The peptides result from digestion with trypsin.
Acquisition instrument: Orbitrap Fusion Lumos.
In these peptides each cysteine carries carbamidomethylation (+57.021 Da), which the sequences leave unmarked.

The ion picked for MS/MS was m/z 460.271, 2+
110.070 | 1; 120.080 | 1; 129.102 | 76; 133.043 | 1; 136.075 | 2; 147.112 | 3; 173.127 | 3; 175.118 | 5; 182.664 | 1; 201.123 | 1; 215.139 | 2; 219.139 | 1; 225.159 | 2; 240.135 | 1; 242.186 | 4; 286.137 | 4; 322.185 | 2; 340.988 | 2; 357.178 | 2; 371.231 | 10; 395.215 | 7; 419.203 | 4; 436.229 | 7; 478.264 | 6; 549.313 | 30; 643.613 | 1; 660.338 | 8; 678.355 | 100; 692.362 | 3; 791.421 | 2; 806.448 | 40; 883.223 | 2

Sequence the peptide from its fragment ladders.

The precursor's neutral mass is 918.527 Da, given m/z 460.271 and charge 2+.

The y ladder begins at 19.018 (water plus a proton) and is read from the C-terminus:
y1 175.118: +156.100 = R
y2 322.185: +147.067 = F
y3 436.229: +114.044 = N
y4 549.313: +113.084 = L/I
y5 678.355: +129.042 = E
y6 806.448: +128.093 = K
The whole peptide (MH+) lies 113.09 above the last y ion, matching L/I

b series, reading in from the N-terminus, initial value a proton (1.007):
b2 242.186: +241.179 = a gap, perhaps K + L/I
b3 371.231: +129.045 = E

Answer: the peptide is LKEINFR, with calculated mass 918.529 Da. Note that the steps do not separate L from I.

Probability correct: 99%
Explained peaks:
mz,ion
175.118,y1 +R
322.185,y2 +F
436.229,y3 +N
549.313,y4 +I
678.355,y5 +E
806.448,y6 +K
242.186,b2 +LK
371.231,b3 +E
419.203,y3-NH3
660.338,y5-H2O
395.215,y6-NH3^2
225.159,b2-NH3
357.178,EIN internal
120.080,imm F